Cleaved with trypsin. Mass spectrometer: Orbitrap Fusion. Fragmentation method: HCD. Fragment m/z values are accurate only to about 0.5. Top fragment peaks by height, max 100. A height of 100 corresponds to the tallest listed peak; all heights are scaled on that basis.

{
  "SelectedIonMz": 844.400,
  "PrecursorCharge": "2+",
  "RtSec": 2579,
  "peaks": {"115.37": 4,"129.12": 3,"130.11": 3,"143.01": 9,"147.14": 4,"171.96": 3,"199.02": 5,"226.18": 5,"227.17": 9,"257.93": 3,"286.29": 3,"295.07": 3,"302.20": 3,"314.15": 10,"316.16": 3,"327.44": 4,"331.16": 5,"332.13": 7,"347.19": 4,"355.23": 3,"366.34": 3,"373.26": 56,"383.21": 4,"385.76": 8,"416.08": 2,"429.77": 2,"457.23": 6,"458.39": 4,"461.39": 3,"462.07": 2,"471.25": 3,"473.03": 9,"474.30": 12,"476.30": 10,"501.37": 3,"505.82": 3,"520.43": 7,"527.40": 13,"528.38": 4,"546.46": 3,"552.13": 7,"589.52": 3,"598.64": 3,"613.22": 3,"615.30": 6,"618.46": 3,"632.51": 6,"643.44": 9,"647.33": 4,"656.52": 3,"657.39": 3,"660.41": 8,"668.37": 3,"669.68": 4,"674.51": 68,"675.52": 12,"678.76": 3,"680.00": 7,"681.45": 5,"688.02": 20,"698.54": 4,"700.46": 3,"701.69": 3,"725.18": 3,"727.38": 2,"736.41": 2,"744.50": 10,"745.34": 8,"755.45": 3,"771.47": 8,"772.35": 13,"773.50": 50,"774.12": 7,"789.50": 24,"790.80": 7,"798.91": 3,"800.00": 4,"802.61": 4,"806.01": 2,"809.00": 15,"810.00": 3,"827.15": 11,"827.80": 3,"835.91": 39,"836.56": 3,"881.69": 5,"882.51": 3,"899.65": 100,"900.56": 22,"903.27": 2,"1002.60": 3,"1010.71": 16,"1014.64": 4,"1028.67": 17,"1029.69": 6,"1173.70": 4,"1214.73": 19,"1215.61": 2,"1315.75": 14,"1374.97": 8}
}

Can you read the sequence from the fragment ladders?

The neutral mass calculated from the precursor m/z 844.400 and charge 2+ is 1686.785 Da.

y ladder, read from the C-terminal end, beginning with water plus a proton (19.018):
y1 147.14: +128.12 = K/Q
y3 373.26: +226.12 = a gap (could be E + P, or L/I + L/I, in either order)
y4 520.43: +147.17 = F
y6 674.51: +154.08 = a gap (could be G + P, in either order)
y7 802.61: +128.10 = K/Q
y8 899.65: +97.04 = P
y9 1028.67: +129.02 = E
y10 1214.73: +186.06 = W
MH+ minus the last y ion: 473.06 = a gap that this step does not resolve

b ladder (N-terminus first), start = proton (1.007):
b2 143.01: +142.00 = perhaps A + A
b4 314.15: +171.14 = a gap (could be G + N, in either order)
b5 474.30: +160.15 = C(+57.02)
b6 660.41: +186.11 = W
b7 789.50: +129.09 = E
b9 1014.64: +225.14 = a gap (could be K/Q + P, in either order)
b 1315.75: +301.11 = a gap (could be D + W, in either order)
Subtracting water and the last b ion from MH+: 354.03 = a gap that this step does not resolve

Combined: [142.00][171.14]C(+57.02)WEP(K/Q)[154.08]F[226.12](K/Q). These steps give only the mass of each gap.

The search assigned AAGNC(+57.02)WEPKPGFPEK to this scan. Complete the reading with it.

AA weighs 142.074, for the gap of 142.00.
GN weighs 171.064, for the gap of 171.14.
PG weighs 154.074, for the gap of 154.08.
PE weighs 226.095, for the gap of 226.12.
The whole peptide comes to 1686.782 Da, against 1686.785 measured.

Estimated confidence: 0.99
Marked peaks: y1 = 147.14; y3 = 373.26; y4 = 520.43; y6 = 674.51; y7 = 802.61; y8 = 899.65; y9 = 1028.67; y10 = 1214.73; y11^2 = 688.02; y13^2 = 773.50; y14^2 = 809.00; b2 = 143.01; b4 = 314.15; b5 = 474.30; b6 = 660.41; b7 = 789.50; b9 = 1014.64; b12 = 1315.75; y6-H2O = 656.52; y8-H2O = 881.69; y9-H2O = 1010.71; b5-NH3 = 457.23; b6-NH3 = 643.44; b7-NH3 = 772.35; a4 = 286.29; y6 13C = 675.52; y8 13C = 900.56; y9 13C = 1029.69; y10 13C = 1215.61